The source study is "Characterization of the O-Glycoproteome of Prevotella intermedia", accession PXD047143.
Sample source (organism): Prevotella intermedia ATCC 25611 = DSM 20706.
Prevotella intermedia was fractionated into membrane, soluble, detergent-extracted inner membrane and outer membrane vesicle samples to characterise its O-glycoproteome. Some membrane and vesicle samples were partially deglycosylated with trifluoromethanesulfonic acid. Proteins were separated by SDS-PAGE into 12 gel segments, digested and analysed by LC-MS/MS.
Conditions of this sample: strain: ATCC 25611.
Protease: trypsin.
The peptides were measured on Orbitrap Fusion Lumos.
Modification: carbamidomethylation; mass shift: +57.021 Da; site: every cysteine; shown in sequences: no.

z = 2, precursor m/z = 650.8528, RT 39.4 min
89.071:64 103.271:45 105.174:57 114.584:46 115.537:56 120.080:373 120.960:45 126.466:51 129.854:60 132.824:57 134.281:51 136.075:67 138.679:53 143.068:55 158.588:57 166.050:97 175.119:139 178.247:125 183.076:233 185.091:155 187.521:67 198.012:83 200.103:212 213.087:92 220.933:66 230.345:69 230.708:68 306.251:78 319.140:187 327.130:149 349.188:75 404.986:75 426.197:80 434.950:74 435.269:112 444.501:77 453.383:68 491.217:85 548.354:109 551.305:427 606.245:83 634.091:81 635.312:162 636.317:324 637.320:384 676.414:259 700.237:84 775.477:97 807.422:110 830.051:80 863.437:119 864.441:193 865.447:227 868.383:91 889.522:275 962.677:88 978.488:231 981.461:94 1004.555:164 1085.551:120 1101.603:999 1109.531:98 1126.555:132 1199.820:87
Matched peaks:
mz,ion
175.119,y(1)+
435.269,y(3)+
548.354,y(4)+
676.414,y(5)+
775.477,y(6)+
889.522,y(7)+
1004.555,y(8)+
1101.603,y(9)+
551.305,y(9)++
200.103,b(2)+
183.076,b(2)-NH3+
327.130,PDN internal
426.197,PDNV internal
120.080,imm. F
Top candidate: AQPDNVQIFIR
Match confidence: confident
Competing matches: none in contention
Mods: none; Calculated mass: 1299.6935 Da; Error: -1.9 ppm; Matched intensity: 42%; Bond coverage: 8 of 10; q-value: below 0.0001; Observed mass: 1299.691 Da